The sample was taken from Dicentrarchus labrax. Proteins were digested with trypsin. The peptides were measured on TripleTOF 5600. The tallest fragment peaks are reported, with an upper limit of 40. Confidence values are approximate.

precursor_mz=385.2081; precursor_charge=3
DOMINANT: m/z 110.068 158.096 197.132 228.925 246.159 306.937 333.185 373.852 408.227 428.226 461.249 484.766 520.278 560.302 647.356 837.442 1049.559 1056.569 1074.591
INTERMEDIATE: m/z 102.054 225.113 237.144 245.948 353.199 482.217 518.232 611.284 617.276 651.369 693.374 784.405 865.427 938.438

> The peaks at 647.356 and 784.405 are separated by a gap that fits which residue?
gap=137.049; residue=histidine (H); residue mass=137.059

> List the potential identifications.
NALAHSVQSAR 99%

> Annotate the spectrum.
y9++ = 484.77, y4 = 461.25, y3 = 333.19, y6 = 647.36, y8++ = 428.23, y10++ = 520.28, y2 = 246.16, y8-H2O = 837.44, b7 = 693.37, y7 = 784.41

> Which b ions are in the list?
b7.

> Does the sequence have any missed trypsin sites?
There are none.

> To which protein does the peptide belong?
Myosin-7B (LOC127361202, A0A8P4GME8), residues 1333 to 1343; the same sequence is also encoded elsewhere (other genes: 16).

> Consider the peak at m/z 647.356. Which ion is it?
Peak m/z 647.356 -> y6: the last 6 residues (SVQSAR), charge 1+.